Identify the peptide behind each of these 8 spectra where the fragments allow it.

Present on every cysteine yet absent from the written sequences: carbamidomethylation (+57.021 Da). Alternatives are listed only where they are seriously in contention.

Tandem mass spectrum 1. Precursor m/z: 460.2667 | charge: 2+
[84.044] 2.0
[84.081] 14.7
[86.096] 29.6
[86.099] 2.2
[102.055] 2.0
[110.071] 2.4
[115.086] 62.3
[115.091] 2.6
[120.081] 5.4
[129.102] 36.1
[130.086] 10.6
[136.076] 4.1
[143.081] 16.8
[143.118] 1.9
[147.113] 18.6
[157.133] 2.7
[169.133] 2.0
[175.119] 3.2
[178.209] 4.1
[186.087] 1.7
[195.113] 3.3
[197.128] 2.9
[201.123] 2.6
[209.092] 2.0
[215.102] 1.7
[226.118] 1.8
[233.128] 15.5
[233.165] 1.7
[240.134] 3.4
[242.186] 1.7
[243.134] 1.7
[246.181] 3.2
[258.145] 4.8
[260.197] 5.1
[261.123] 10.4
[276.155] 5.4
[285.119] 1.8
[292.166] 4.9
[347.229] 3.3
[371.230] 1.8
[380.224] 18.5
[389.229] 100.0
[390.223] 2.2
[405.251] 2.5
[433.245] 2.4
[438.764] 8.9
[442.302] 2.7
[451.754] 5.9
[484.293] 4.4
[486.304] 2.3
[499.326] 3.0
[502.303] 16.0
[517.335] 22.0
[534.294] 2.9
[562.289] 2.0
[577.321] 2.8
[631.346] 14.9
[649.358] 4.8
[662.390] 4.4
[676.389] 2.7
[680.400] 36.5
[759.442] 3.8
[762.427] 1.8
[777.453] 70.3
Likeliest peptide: [Acetyl]-VPYKIEK picked at isotope +1
Conf.: strong, 90%
Mods: acetylation on the N-terminus
Molecular formula: C44H71N9O12
Explained intensity: 56%
Observed mass: 918.519 Da (M+1 peak)
Order not fixed by the main ion series: K4-I5
Peaks accounted for:
84.044  Imm-E-H2O
84.081  Imm-K-NH3
86.096  Imm-L/I
102.055  Imm-E
129.102  y1-H2O
130.086  y1-NH3
136.076  Imm-Y
147.113  y1
233.128  internal-PY-CO
242.186  internal-KI
243.134  internal-IE
258.145  y2-H2O
261.123  internal-PY
276.155  y2
292.166  internal-YK
371.230  y3-H2O
380.224  y6-H2O++
405.251  internal-YKI
499.326  y4-H2O
502.303  internal-PYKI
517.335  y4
534.294  internal-YKIE
631.346  internal-PYKIE
662.390  y5-H2O
680.400  y5
759.442  y6-H2O
777.453  y6

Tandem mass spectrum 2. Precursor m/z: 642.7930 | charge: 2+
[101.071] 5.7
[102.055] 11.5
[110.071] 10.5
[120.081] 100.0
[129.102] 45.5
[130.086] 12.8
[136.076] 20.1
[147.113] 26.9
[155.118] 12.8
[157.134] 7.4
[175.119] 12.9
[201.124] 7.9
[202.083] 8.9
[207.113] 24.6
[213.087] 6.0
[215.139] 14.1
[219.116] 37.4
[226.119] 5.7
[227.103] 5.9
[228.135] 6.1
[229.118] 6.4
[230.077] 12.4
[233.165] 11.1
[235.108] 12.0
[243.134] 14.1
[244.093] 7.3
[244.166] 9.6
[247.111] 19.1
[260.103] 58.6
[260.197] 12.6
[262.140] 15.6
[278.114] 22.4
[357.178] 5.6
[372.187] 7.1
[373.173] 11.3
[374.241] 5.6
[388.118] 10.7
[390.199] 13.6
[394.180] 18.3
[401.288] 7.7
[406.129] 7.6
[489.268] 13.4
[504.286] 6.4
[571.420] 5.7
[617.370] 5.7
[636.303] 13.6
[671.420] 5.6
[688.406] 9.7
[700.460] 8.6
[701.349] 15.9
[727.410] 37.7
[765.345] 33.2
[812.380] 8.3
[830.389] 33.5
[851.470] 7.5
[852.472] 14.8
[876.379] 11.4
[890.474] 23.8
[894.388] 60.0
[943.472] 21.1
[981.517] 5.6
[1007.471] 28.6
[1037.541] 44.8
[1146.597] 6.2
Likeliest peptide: [Acetyl]-SFLEEM[Oxidation]VQDK picked at isotope +1
Conf.: strong, 90%
Mods: acetylation on the N-terminus and oxidation on M6
Molecular formula: C55H86N12O21S
Explained intensity: 46%
Observed mass: 1283.571 Da (M+1 peak)
Order not fixed by the main ion series: S1-F2
Peaks accounted for:
101.071  Imm-Q
102.055  a1
120.081  Imm-F
129.102  y1-H2O
130.086  y1-NH3
147.113  y1
262.140  y2
372.187  y3-H2O
373.173  y3-NH3
388.118  internal-EEM[Oxidation]-H2O
390.199  b3
406.129  internal-EEM[Oxidation]
489.268  y4
636.303  y5
701.349  y6-CH4SO
765.345  y6
830.389  y7-CH4SO
876.379  b7-H2O
894.388  b7
943.472  y8-CH4SO
1007.471  y8

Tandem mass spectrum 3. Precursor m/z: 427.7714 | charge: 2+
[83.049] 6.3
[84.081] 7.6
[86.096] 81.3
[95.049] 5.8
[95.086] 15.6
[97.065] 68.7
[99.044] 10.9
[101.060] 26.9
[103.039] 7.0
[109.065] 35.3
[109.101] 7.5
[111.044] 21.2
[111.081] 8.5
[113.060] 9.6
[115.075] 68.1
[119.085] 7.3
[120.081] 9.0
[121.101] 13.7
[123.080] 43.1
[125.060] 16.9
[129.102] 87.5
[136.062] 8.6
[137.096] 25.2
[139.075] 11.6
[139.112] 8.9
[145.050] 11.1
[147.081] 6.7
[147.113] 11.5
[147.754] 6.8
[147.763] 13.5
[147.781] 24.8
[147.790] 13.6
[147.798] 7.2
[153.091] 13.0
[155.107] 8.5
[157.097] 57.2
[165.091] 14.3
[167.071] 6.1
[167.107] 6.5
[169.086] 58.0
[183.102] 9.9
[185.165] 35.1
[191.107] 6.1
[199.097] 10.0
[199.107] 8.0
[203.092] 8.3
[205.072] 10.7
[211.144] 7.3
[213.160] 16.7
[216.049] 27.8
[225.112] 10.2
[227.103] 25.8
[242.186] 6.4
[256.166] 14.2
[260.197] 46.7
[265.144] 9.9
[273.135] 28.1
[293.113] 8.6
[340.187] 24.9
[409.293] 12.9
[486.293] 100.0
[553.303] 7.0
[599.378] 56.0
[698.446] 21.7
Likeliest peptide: [Acetyl]-LVLPELK picked at isotope +1
Conf.: strong, 90%
Mods: acetylation on the N-terminus
Molecular formula: C41H72N8O11
Explained intensity: 32%
Observed mass: 853.528 Da (M+1 peak)
Order not fixed by the main ion series: P4-E5
Peaks accounted for:
84.081  Imm-K-NH3
86.096  Imm-L/I
129.102  y1-H2O
147.113  y1
242.186  y2-H2O
260.197  y2
340.187  internal-LPE
486.293  y4
599.378  y5
698.446  y6

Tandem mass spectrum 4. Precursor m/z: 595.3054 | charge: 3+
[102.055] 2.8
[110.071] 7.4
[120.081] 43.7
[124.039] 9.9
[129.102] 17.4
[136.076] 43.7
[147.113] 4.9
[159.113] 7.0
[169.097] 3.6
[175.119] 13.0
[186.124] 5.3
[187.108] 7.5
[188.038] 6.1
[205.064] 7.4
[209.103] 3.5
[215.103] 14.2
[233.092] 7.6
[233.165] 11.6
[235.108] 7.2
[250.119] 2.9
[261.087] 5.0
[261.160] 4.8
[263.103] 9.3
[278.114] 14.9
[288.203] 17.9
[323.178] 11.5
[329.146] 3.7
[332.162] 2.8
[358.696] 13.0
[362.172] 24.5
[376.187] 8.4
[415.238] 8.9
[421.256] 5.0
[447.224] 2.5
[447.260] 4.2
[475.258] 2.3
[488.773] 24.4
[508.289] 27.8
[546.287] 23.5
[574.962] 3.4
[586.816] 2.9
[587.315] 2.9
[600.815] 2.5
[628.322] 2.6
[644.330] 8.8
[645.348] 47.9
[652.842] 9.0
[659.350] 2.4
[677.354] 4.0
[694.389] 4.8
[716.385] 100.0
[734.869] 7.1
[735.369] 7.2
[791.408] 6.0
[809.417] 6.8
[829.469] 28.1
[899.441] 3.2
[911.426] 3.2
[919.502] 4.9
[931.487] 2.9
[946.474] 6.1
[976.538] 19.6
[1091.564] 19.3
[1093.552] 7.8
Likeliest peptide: no peptide assigned
Observed mass: 1782.894 Da

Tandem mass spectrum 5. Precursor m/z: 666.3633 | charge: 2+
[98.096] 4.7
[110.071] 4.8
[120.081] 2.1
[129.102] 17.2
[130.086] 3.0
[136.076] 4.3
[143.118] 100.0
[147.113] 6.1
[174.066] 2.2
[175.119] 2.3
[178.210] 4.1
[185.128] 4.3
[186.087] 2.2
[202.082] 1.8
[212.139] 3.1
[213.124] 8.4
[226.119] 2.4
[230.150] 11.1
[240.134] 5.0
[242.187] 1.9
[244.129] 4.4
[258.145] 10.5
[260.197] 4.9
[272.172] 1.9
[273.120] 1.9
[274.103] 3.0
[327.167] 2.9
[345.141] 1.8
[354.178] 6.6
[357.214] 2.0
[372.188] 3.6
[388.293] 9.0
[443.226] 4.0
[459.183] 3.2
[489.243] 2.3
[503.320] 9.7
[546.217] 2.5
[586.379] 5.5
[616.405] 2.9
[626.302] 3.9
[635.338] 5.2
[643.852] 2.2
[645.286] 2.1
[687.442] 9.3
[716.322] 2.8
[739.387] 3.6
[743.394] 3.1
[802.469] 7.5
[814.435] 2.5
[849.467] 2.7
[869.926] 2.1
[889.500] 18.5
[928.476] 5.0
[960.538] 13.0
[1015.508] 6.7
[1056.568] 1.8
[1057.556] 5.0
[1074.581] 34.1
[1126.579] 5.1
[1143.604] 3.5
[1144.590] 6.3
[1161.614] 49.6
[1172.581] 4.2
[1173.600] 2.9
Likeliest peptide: not identified
Observed mass: 1330.712 Da

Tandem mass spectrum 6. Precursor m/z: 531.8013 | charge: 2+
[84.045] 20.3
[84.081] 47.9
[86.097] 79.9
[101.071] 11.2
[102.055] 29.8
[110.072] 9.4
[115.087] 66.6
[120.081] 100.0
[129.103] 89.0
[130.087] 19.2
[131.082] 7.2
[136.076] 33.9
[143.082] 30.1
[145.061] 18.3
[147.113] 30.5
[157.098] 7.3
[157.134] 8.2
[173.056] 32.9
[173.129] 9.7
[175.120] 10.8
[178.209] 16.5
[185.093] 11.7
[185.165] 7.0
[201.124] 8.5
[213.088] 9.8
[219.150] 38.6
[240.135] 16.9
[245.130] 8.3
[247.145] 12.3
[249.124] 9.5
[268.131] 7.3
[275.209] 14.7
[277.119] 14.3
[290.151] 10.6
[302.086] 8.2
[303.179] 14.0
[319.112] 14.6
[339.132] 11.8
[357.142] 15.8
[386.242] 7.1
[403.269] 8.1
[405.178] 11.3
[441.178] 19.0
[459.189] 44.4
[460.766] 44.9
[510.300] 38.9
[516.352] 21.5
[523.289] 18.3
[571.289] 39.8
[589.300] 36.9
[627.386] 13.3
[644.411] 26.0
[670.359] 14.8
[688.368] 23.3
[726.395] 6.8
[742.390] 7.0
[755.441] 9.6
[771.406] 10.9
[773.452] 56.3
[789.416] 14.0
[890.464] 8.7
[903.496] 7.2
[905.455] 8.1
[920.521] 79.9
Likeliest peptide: [Acetyl]-VFEQLQKK picked at isotope +1
Conf.: strong, 90%
Mods: acetylation on the N-terminus
Molecular formula: C49H80N12O14
Explained intensity: 49%
Observed mass: 1061.588 Da (M+1 peak)
Order not fixed by the main ion series: none
Peaks accounted for:
84.045  Imm-E-H2O
84.081  Imm-K-NH3
86.097  Imm-L/I
101.071  Imm-Q
102.055  Imm-E
120.081  Imm-F
129.103  y1-H2O
130.087  y1-NH3
147.113  y1
275.209  y2
386.242  y3-NH3
403.269  y3
405.178  internal-FEQ
460.766  y7++
516.352  y4
627.386  y5-NH3
644.411  y5
755.441  y6-H2O
773.452  y6
903.496  y7-NH3
920.521  y7

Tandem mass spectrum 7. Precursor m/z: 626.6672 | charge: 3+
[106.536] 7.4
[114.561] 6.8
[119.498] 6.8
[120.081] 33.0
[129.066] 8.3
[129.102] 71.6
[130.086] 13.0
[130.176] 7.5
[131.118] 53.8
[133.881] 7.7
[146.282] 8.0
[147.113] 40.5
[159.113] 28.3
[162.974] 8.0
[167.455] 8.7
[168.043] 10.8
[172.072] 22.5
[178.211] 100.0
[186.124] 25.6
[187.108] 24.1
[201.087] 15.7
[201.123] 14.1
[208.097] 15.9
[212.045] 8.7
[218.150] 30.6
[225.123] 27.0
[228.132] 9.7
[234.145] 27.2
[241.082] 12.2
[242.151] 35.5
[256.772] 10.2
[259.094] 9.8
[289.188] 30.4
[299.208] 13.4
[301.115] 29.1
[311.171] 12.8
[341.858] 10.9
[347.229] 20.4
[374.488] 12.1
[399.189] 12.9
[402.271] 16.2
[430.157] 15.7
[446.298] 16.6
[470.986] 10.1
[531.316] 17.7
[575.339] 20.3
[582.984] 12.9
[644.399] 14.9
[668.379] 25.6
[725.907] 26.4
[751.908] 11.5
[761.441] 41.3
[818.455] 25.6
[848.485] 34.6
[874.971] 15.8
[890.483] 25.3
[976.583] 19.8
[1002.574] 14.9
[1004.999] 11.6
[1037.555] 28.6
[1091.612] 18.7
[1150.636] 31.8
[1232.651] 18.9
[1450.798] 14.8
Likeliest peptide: [Acetyl]-GAEELGKLFESVEVLSK picked at isotope +1
Conf.: very strong, 99%
Mods: acetylation on the N-terminus
Molecular formula: C84H137N19O29
Explained intensity: 30%
Observed mass: 1876.980 Da (M+1 peak)
Order not fixed by the main ion series: G1-L5, G6-K7, S11-V12
Peaks accounted for:
120.081  Imm-F
129.102  y1-H2O
130.086  y1-NH3
147.113  y1
234.145  y2
299.208  internal-LGK
347.229  y3
446.298  y4
575.339  y5
668.379  y12++
761.441  y7
890.483  y8
1037.555  y9
1150.636  y10

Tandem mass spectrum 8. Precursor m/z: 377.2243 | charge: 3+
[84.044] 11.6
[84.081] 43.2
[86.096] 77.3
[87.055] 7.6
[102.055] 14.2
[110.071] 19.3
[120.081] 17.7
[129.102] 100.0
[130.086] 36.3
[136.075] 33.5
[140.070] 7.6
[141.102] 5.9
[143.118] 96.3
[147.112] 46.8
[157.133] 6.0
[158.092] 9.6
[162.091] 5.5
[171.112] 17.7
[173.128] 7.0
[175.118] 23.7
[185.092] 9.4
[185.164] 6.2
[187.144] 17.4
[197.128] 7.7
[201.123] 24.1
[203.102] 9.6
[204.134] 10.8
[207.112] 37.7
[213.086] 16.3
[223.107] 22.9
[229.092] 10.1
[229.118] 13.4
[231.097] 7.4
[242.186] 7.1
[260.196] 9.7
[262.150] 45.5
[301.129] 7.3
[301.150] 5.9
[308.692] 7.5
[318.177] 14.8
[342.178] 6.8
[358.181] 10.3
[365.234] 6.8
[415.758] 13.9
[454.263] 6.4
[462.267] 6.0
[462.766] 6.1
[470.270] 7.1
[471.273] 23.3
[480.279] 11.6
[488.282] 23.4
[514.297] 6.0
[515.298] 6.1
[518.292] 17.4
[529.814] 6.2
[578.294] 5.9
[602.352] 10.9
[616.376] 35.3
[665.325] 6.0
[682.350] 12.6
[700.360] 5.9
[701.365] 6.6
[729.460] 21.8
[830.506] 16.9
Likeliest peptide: [Acetyl]-KETLEILNK
Conf.: strong, 85%
Other contenders: other (very weak, 15%)
Mods: acetylation on the N-terminus
Molecular formula: C50H88N12O17
Explained intensity: 52%
Observed mass: 1128.651 Da
Order not fixed by the main ion series: E5-N8
Peaks accounted for:
84.044  Imm-E-H2O
84.081  Imm-K-NH3
86.096  Imm-L/I
87.055  Imm-N
102.055  Imm-E
129.102  y1-H2O
130.086  y1-NH3
143.118  a1
147.112  y1
171.112  b1
308.692  y5++
365.234  y6++
415.758  y7++
470.270  internal-EILN
471.273  y8-H2O++
480.279  y8++
514.297  b4
616.376  y5
729.460  y6
830.506  y7

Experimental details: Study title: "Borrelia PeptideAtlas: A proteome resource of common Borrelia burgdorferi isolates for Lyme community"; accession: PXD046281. Species sampled: Borreliella burgdorferi.